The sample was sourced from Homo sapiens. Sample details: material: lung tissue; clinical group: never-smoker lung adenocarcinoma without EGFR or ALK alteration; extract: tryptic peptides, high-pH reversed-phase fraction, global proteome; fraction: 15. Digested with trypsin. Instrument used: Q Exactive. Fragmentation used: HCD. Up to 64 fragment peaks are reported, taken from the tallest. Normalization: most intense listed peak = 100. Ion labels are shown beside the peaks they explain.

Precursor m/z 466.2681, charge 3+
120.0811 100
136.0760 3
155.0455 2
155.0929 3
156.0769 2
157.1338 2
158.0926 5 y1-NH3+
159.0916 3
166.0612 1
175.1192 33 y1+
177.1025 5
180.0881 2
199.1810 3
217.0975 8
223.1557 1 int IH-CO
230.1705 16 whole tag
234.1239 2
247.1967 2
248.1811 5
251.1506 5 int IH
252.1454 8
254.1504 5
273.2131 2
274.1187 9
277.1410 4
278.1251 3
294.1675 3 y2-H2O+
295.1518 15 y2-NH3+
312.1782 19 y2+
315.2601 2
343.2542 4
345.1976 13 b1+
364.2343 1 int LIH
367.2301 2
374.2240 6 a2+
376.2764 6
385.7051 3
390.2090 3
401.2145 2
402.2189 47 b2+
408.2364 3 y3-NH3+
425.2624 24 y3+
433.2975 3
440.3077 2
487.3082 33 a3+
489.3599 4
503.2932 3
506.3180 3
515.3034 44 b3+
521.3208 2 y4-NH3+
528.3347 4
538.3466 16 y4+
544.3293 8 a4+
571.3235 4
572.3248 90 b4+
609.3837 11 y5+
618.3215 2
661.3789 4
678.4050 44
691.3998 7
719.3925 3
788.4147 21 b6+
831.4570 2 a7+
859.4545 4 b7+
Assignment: (+229.16)-DGLGLCALIHR
Conf.: 99%
Monoisotopic mass: 1395.7859 Da | Precursor mass error: -2.5 ppm | Bond coverage: 9 of 10 | Organism: Homo sapiens | Neutral mass: 1395.782 Da | Stretches of unproven order: L5-C6